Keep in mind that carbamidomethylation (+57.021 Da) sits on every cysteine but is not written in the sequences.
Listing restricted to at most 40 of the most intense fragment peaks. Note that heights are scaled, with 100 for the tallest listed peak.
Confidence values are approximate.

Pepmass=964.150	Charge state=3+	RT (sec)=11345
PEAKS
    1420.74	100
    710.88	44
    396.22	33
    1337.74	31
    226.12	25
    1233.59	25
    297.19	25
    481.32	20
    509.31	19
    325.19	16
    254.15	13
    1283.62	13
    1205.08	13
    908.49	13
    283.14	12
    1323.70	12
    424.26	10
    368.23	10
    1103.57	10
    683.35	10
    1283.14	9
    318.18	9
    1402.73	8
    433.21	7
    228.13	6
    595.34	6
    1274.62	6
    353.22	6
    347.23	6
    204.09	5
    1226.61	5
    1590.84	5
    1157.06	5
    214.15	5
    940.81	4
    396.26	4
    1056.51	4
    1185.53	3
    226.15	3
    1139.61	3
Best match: APGVVGPAEADIDFDIIRNDNDTFTVK at M+1
Estimated confidence: highly likely
PTMs: none
Protein's organism: Homo sapiens
Explained peaks:
y3 +TVK 347.23
y5 +TF 595.34
y18++ 1056.51
y21++ +PAE 1205.08
y22++ +G 1233.59
y23++ +V 1283.14
b3 +APG 226.12
b4 +V 325.19
b5 +V 424.26
y23-NH3++ 1274.62
a4 297.19
a5 396.26
int. PGV 254.15
int. PGVV 353.22

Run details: The sample originates from Homo sapiens. Sample conditions: material: saphenous vein tissue; clinical group: normal saphenous vein; extract: 4 M guanidine hydrochloride extract. MS2 fragmentation method: HCD.